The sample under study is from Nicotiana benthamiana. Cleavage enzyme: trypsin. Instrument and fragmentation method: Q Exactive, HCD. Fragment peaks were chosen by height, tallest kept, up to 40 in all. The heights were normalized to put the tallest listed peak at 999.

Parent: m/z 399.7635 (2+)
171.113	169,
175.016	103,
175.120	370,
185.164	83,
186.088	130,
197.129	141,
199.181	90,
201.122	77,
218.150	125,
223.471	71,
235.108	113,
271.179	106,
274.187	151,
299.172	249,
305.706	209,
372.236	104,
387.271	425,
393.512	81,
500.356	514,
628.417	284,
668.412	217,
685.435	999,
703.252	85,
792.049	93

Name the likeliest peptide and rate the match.
LGQILVR
Conf.: 0.98

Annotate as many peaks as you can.
175.120 (y1 +R); 274.187 (y2 +V); 387.271 (y3 +L); 500.356 (y4 +I); 628.417 (y5 +Q); 685.435 (y6 +G); 171.113 (b2 +LG); 299.172 (b3 +Q); 668.412 (y6-NH3); 271.179 (a3); 186.088 (int. GQ)

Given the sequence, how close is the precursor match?
Compared with the calculated m/z (399.7634), the error amounts to +0.2 ppm.

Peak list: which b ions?
b2 and b3.

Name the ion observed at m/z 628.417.
Identity of m/z 628.417: y5 - the last 5 residues (QILVR), charge 1+.